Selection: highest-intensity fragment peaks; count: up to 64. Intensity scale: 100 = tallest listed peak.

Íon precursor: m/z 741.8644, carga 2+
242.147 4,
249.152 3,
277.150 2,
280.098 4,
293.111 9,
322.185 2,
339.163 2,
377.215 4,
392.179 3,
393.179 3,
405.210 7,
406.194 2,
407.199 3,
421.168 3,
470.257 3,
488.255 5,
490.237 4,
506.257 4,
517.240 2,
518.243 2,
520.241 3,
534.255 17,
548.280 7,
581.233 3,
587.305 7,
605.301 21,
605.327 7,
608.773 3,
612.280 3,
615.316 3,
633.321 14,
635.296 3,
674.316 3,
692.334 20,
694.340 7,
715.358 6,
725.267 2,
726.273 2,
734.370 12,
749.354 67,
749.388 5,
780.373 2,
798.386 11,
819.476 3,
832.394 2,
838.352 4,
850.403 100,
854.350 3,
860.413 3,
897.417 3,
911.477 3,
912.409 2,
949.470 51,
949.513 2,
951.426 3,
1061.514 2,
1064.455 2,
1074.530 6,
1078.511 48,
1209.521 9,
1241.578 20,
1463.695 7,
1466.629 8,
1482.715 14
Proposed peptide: GALYEVTGSGPEFR (near certain)
Modifications: none | Elemental formula: C66H99N17O22 | Calculated mass: 1481.7151 Da | Matched intensity: 75% | Cleavages seen: 9 of 13 | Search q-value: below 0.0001 | Observed mass: 1481.714 Da
Labelled peaks: 850.403 is y8+, 749.354 is y7+, 949.470 is y9+, 1078.511 is y10+, 605.301 is y5+, 1241.578 is y11+, 692.334 is y6+, 534.255 is b5+, 633.321 is b6+, 1482.715 is p+, 734.370 is b7+, 293.111 is int(YE), 548.280 is y4+, 405.210 is b4+, 605.327 is a6+, 377.215 is a4+, 506.257 is a5+, 242.147 is b3+, 674.316 is y6-H2O+, 615.316 is b6-H2O+, 392.179 is int(YEV), 612.280 is y11-H2O++, 860.413 is b9-H2O+, 406.194 is int(LYE), 832.394 is y8-H2O+, 322.185 is y2+

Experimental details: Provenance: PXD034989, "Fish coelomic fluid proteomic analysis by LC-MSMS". Cleavage enzyme: trypsin. These spectra were measured on timsTOF Pro.